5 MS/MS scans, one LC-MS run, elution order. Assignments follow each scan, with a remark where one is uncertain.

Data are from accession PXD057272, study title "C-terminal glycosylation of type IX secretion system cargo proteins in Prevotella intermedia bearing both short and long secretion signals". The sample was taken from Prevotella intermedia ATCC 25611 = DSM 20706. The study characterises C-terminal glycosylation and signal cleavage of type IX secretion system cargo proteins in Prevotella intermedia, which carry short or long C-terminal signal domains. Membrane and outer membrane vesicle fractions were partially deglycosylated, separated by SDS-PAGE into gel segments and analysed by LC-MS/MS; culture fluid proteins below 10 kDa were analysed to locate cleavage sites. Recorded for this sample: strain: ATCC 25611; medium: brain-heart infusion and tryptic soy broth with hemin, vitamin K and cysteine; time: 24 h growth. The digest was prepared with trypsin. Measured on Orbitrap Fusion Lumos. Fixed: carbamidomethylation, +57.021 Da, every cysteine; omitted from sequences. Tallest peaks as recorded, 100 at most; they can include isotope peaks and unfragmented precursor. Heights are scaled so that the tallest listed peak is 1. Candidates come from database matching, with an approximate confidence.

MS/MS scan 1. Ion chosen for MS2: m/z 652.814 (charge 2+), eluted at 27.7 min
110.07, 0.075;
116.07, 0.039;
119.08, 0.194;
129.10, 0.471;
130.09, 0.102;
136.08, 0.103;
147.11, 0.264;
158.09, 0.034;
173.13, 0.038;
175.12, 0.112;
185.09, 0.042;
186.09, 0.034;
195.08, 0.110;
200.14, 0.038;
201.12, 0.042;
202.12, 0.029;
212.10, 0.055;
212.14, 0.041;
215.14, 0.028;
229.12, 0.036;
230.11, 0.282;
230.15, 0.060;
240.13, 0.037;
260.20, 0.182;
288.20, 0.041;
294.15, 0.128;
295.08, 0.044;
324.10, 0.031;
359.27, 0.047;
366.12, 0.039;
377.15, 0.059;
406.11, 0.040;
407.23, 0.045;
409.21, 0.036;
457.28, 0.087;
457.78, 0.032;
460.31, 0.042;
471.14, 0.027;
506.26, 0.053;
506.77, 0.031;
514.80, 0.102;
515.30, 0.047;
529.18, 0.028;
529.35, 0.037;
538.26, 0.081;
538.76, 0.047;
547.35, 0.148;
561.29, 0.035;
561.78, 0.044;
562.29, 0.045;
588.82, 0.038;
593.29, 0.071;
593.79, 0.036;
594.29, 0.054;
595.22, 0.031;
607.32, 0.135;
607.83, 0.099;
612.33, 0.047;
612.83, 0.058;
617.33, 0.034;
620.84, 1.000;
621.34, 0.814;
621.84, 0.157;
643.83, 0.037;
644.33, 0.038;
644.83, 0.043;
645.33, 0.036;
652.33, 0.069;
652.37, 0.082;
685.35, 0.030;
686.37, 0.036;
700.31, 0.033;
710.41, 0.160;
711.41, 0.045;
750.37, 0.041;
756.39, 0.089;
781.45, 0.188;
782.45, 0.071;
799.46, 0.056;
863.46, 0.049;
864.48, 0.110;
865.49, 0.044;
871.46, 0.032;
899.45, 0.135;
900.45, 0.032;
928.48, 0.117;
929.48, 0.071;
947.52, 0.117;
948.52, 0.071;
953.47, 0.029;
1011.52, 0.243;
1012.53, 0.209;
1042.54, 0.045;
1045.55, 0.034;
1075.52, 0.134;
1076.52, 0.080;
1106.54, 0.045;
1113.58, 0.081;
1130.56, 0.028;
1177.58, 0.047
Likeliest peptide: TQM(+15.99)M(+15.99)AYSTVLK (confidence 99%)
Cleavages seen: 9 of 10
Stretches of unproven order: T1-Q2
Fragment ions: [(129.10, "y1-H2O+"), (130.09, "y1-NH3+"), (136.08, "Y immonium"), (147.11, "y1+"), (202.12, "a2+"), (212.10, "b2-H2O+"), (230.11, "b2+"), (260.20, "y2+"), (359.27, "y3+"), (366.12, "int(M(+15.99)M(+15.99)A)"), (377.15, "b3+"), (460.31, "y4+"), (506.26, "y9-CH4SO++"), (506.77, "y9-CH4SO++ 13C"), (529.18, "int(M(+15.99)M(+15.99)AY)"), (538.26, "y9++"), (538.76, "y9++ 13C"), (547.35, "y5+"), (593.29, "y10-H2O++"), (593.79, "y10-H2O++ 13C"), (595.22, "b5+"), (710.41, "y6+"), (711.41, "y6+ 13C"), (781.45, "y7+"), (782.45, "y7+ 13C"), (864.48, "y8-CH4SO+"), (865.49, "y8-CH4SO+ 13C"), (928.48, "y8+"), (929.48, "y8+ 13C"), (1011.52, "y9-CH4SO+"), (1012.53, "y9-CH4SO+ 13C"), (1075.52, "y9+"), (1076.52, "y9+ 13C")]

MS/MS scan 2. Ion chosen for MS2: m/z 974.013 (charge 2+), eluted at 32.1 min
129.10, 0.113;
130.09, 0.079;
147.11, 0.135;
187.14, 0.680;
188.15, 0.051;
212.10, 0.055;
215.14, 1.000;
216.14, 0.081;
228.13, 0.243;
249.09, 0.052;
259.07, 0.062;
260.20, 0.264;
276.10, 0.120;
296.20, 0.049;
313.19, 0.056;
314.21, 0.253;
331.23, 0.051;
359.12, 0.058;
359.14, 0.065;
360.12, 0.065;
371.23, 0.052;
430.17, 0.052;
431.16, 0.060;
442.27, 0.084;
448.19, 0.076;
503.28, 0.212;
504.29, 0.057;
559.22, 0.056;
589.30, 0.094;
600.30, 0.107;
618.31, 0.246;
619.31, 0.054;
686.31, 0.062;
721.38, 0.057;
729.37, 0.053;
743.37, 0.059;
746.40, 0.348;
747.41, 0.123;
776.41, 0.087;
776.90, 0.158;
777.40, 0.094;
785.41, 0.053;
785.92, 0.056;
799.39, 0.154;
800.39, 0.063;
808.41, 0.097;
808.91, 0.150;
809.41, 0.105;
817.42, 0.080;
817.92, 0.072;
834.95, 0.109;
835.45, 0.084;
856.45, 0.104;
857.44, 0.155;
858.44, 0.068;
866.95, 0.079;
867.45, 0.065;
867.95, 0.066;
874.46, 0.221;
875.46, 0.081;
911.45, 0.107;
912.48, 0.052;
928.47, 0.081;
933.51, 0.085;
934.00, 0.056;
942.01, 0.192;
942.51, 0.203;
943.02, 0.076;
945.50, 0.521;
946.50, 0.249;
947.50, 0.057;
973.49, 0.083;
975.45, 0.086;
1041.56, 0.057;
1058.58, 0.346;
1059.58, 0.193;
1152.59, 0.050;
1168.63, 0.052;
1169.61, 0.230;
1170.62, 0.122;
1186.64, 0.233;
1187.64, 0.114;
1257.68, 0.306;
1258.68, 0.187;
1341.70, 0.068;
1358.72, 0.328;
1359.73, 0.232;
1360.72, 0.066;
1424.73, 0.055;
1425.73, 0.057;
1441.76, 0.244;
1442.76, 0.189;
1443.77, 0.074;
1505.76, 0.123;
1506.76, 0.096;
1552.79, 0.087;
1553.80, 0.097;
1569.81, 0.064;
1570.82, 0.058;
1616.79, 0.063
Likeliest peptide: TLVQM(+15.99)TAQLAQKDNELK (confidence 99%)
Cleavages seen: 14 of 16
Stretches of unproven order: T1-L2, N14-E15
Fragment ions: [(129.10, "y1-H2O+"), (130.09, "y1-NH3+"), (147.11, "y1+"), (187.14, "a2+"), (188.15, "a2+ 13C"), (215.14, "b2+"), (216.14, "b2+ 13C"), (228.13, "int(VQ)"), (249.09, "int(M(+15.99)T)"), (260.20, "y2+"), (276.10, "int(QM(+15.99))"), (296.20, "b3-H2O+"), (313.19, "int(AQL)"), (314.21, "b3+"), (359.12, "int(DNE)"), (371.23, "y3-H2O+"), (442.27, "b4+"), (448.19, "int(QM(+15.99)TA)"), (503.28, "y4+"), (504.29, "y4+ 13C"), (589.30, "b5+"), (600.30, "y5-H2O+"), (618.31, "y5+"), (619.31, "y5+ 13C"), (729.37, "y6-NH3+"), (743.37, "b7-H2O+"), (746.40, "y6+"), (747.41, "y6+ 13C"), (785.41, "y14-CH4SO++"), (785.92, "y14-CH4SO++ 13C"), (808.41, "y14-H2O++"), (808.91, "y14-NH3++"), (809.41, "y14-NH3++ 13C"), (817.42, "y14++"), (817.92, "y14++ 13C"), (834.95, "y15-CH4SO++"), (835.45, "y15-CH4SO++ 13C"), (856.45, "y7-H2O+"), (857.44, "y7-NH3+"), (858.44, "y7-NH3+ 13C"), (866.95, "y15++"), (867.45, "y15++ 13C"), (867.95, "y15++ 13C2"), (874.46, "y7+"), (875.46, "y7+ 13C"), (928.47, "y8-NH3+"), (942.01, "precursor-CH4SO++"), (942.51, "precursor-CH4SO++ 13C"), (943.02, "precursor-CH4SO++ 13C2"), (945.50, "y8+"), (946.50, "y8+ 13C"), (947.50, "y8+ 13C2"), (1041.56, "y9-NH3+"), (1058.58, "y9+"), (1059.58, "y9+ 13C"), (1168.63, "y10-H2O+"), (1169.61, "y10-NH3+"), (1170.62, "y10-NH3+ 13C"), (1186.64, "y10+"), (1187.64, "y10+ 13C"), (1257.68, "y11+"), (1258.68, "y11+ 13C"), (1341.70, "y12-NH3+"), (1358.72, "y12+"), (1359.73, "y12+ 13C"), (1360.72, "y12+ 13C2"), (1441.76, "y13-CH4SO+"), (1442.76, "y13-CH4SO+ 13C"), (1443.77, "y13-CH4SO+ 13C2"), (1505.76, "y13+"), (1506.76, "y13+ 13C"), (1569.81, "y14-CH4SO+"), (1570.82, "y14-CH4SO+ 13C"), (1616.79, "y14-NH3+")]

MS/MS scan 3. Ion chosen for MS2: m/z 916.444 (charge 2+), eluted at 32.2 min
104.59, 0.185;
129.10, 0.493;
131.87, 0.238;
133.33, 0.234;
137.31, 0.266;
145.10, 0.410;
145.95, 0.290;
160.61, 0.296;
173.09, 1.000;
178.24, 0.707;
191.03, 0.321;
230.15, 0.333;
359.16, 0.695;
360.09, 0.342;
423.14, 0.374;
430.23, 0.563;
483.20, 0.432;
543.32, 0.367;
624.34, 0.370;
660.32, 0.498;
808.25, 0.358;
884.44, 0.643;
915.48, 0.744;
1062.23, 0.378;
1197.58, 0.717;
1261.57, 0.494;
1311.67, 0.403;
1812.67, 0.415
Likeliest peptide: TAEGVLFDKDM(+15.99)TTLM(+15.99)K (confidence 60%); something unlisted (confidence 40%)
Fragment ions: [(129.10, "y1-H2O+"), (145.10, "a2+"), (173.09, "b2+"), (230.15, "y2-CH4SO+"), (359.16, "b4+"), (1197.58, "y10-CH4SO+"), (1261.57, "y10+")]

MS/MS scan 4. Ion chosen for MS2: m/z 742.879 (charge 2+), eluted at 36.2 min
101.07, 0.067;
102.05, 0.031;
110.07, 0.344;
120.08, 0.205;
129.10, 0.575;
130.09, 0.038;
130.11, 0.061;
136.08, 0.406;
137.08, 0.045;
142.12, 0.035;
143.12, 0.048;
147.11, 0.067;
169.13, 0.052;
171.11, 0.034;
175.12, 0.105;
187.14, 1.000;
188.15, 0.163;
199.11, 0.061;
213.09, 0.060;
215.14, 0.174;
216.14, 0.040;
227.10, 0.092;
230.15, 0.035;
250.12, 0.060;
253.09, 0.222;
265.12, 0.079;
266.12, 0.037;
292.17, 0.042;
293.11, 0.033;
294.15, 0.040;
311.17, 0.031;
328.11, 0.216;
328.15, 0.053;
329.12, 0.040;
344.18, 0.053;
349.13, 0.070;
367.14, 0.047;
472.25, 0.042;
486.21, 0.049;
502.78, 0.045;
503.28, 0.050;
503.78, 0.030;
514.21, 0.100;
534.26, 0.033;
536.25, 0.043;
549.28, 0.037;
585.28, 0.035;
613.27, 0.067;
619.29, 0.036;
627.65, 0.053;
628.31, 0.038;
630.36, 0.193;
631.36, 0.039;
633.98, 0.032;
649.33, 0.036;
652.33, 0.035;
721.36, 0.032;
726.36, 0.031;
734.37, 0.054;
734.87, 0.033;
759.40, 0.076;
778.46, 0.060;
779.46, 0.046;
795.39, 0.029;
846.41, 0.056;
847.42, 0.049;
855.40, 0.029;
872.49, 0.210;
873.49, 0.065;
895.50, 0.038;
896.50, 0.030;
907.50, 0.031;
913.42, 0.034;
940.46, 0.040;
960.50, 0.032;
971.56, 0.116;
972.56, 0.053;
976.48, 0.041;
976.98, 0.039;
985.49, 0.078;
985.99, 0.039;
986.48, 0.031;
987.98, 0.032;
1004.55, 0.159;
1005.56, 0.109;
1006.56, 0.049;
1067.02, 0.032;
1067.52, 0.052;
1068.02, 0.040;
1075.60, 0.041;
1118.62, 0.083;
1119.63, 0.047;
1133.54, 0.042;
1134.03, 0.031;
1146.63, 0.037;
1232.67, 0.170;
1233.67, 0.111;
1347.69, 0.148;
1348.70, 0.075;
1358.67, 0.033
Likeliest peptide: HDNFVLEPLSSAR (confidence 99%)
Cleavages seen: 8 of 12
Stretches of unproven order: P8-A12
Fragment ions: [(102.05, "E immonium"), (110.07, "H immonium"), (120.08, "F immonium"), (175.12, "y1+"), (253.09, "b2+"), (349.13, "b3-H2O+"), (367.14, "b3+"), (486.21, "a4+"), (514.21, "b4+"), (585.28, "a5+"), (613.27, "b5+"), (630.36, "y6+"), (631.36, "y6+ 13C"), (726.36, "b6+"), (734.37, "precursor-NH3++"), (734.87, "precursor-NH3++ 13C"), (759.40, "y7+"), (855.40, "b7+"), (872.49, "y8+"), (873.49, "y8+ 13C"), (971.56, "y9+"), (972.56, "y9+ 13C"), (1118.62, "y10+"), (1119.63, "y10+ 13C"), (1232.67, "y11+"), (1233.67, "y11+ 13C"), (1347.69, "y12+"), (1348.70, "y12+ 13C")]

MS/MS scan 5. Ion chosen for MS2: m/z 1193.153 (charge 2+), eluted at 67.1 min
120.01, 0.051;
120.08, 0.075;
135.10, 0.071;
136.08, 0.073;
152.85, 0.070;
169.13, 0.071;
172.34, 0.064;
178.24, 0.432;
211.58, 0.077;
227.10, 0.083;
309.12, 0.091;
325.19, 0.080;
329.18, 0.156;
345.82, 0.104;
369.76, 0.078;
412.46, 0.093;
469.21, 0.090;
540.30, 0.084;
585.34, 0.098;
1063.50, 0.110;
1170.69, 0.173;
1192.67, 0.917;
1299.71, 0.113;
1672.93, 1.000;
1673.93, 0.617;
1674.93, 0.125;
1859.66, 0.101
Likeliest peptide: TINAAELPYLEGVETLVVNALR (confidence 60%); something unlisted (confidence 40%)
Fragment ions: [(136.08, "Y immonium"), (329.18, "b3+"), (1170.69, "y11+"), (1299.71, "y12+"), (1672.93, "y15+"), (1673.93, "y15+ 13C"), (1674.93, "y15+ 13C2")]